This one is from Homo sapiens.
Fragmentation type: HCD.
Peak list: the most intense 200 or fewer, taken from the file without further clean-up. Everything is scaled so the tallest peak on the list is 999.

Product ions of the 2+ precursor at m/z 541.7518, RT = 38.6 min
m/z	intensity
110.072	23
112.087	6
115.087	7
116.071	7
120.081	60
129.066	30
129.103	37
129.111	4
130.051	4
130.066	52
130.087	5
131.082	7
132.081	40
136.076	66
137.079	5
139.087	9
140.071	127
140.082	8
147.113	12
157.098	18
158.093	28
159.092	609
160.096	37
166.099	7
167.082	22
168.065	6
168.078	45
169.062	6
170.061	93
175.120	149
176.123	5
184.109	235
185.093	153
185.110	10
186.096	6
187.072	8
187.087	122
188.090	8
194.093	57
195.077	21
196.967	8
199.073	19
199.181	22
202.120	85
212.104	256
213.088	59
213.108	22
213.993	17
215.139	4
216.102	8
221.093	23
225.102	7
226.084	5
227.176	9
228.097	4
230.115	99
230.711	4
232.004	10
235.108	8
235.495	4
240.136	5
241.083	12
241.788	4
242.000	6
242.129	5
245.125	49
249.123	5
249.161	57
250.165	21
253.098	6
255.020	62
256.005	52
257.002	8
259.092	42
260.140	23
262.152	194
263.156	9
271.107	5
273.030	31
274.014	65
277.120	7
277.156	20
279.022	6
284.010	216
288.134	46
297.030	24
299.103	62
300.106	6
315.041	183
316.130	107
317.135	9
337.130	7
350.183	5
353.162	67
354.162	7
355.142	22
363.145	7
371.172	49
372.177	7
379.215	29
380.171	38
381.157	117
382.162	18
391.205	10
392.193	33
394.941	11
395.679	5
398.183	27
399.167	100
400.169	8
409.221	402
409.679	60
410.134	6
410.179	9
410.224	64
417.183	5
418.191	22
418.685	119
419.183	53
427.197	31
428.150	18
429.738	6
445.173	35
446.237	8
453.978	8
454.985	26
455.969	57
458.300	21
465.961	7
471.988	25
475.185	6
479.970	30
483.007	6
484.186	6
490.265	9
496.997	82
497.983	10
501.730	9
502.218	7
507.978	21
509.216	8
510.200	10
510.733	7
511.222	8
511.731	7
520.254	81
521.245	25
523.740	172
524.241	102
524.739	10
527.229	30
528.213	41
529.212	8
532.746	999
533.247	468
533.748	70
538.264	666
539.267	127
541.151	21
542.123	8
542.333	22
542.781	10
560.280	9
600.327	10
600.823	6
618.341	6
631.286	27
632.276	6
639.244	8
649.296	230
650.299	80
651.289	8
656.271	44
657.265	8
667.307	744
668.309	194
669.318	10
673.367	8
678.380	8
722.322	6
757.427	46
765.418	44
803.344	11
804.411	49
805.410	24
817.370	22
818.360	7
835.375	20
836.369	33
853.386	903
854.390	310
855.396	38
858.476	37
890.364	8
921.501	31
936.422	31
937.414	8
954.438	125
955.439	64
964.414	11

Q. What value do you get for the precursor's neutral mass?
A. Subtract 1.00728 from the m/z and multiply the result by 2: 1081.489 Da.

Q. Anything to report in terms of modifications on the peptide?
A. No reportable modification.

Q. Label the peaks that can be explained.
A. 175.120 y1, 262.152 y2, 409.221 y3, 538.264 y4, 667.307 y5, 853.386 y6, 427.197 y6(2+), 954.438 y7, 230.115 b2, 158.093 y1-NH3, 245.125 y2-NH3, 392.193 y3-NH3, 520.254 y4-H2O, 649.296 y5-H2O, 835.375 y6-H2O, 418.191 y6-H2O(2+), 418.685 y6-NH3(2+), 936.422 y7-H2O, 937.414 y7-NH3, 212.104 b2-H2O, 213.088 b2-NH3, 398.183 b3-H2O, 399.167 b3-NH3, 527.229 b4-H2O, 528.213 b4-NH3, 656.271 b5-H2O, 803.344 b6-H2O, 890.364 b7-H2O, 202.120 a2, 532.746 p-H2O(2+), 235.108 internal FS, 241.083 internal EE-H2O, 249.123 internal EF-CO, 259.092 internal EE, 260.140 internal TW-CO, 277.120 internal EF, 288.134 internal TW, 316.130 internal WE, 445.173 internal WEE, 112.087 imm(R-NH3), 120.081 imm(F), 159.092 imm(W), 160.096 imm(W) M+1, 176.123 y1 M+1, 213.108 b2-H2O M+1, 263.156 y2 M+1, 317.135 internal WE M+1, 400.169 b3-NH3 M+1, 419.183 y6-NH3(2+) M+1, 529.212 b4-NH3 M+1, 533.247 p-H2O(2+) M+1, 533.748 p-H2O(2+) M+2, 539.267 y4 M+1, 650.299 y5-H2O M+1, 668.309 y5 M+1, 669.318 y5 M+2, 854.390 y6 M+1, 855.396 y6 M+2, 955.439 y7 M+1

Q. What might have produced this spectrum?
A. {"QTWEEFSR": "99%"}